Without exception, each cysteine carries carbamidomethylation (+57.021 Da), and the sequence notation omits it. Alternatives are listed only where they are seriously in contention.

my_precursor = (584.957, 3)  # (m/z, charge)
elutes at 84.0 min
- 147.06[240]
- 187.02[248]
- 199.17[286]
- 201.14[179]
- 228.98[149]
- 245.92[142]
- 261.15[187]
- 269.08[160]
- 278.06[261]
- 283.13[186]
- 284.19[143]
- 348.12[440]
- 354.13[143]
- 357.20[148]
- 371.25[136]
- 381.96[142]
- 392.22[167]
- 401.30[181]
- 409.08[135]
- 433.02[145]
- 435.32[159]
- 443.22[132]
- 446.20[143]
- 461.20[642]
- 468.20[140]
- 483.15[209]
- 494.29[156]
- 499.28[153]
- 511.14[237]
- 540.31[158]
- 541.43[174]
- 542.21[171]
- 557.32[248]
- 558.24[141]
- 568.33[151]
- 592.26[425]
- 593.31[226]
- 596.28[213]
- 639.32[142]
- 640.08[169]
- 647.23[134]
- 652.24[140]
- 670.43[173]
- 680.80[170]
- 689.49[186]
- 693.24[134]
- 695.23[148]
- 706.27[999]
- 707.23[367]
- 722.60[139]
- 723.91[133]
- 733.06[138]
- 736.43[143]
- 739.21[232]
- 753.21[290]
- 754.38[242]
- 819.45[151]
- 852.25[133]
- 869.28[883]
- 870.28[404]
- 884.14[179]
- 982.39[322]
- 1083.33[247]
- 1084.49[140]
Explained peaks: y1 +K = 147.06; y2 +N = 261.15; y3 +S = 348.12; y4 +L = 461.20; y5 +M = 592.26; y6 +N = 706.27; y7 +Y = 869.28; y7^2 = 435.32; y8 +L = 982.39; b8-18 = 652.24; b5 or y4-18 = 443.22; y6+i = 707.23; y7+i = 870.28
Call: GDVGNGGLTLYNMLSNK, probability 99%
Formula: C74H121N21O26S | Calculated monoisotopic mass: 1751.8512 Da | Matched intensity: 38% | Backbone bonds with an ion: 8 of 16 | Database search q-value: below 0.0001 | Protein match: Copper amine oxidase domain protein (HMPREF0389_01545, D6GTV6) | Observed mass: 1751.849 Da

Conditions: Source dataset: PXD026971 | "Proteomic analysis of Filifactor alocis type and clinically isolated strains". Species: Filifactor alocis. Recorded for this sample: material: cells; medium: fastidious anaerobe agar; time: 3 days; extract: tryptic digest (PreOmics iST). Digestion enzyme: trypsin. Setup: Orbitrap Fusion, HCD. Low-resolution MS/MS; allow 0.5 m/z on fragment masses.